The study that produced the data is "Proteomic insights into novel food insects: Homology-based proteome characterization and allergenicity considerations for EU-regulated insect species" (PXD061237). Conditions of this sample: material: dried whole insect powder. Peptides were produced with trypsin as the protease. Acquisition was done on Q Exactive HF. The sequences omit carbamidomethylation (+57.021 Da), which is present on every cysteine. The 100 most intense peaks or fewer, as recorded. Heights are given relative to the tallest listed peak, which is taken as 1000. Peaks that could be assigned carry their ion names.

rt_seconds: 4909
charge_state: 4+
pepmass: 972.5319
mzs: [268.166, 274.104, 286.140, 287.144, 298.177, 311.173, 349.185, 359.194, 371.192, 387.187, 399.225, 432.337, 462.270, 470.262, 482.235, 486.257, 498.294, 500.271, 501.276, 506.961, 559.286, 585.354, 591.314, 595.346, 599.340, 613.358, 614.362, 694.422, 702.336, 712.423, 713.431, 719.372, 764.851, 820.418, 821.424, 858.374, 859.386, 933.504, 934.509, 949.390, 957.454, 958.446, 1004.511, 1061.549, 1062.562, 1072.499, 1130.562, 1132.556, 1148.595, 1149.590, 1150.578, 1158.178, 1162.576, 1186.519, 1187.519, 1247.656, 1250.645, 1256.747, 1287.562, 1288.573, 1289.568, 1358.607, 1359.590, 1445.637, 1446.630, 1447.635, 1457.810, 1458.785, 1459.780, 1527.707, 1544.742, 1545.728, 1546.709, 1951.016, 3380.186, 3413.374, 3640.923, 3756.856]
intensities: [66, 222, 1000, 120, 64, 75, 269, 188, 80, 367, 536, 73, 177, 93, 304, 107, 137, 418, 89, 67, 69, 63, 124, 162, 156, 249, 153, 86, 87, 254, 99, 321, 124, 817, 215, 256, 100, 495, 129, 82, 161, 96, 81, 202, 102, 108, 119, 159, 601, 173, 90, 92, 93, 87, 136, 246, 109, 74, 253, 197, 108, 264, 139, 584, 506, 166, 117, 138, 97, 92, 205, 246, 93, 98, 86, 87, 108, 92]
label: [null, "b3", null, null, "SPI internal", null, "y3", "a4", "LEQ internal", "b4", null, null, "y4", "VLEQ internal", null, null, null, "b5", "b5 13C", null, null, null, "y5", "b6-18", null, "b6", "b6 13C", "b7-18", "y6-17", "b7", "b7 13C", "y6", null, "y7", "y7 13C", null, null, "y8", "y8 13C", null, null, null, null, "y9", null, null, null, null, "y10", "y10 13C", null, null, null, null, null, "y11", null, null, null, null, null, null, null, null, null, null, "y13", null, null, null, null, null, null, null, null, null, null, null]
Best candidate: SADILIVLEQVTGNAETVKDFVSPIVSQLTQELSSR 90%
Chemical formula: C170H284N44O59 | Monoisotopic mass: 3886.0575 Da | Share of listed intensity explained: 44% | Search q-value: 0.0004
Probably co-isolated: DAVIVSATNDVNFDGSYR, 2+, precursor 971.96. Ions: b3 286.140, b4 399.225, y4 482.235, b5 498.294, y7 858.374, y10 1186.519, y11 1287.562, y12 1358.607, y13 1445.637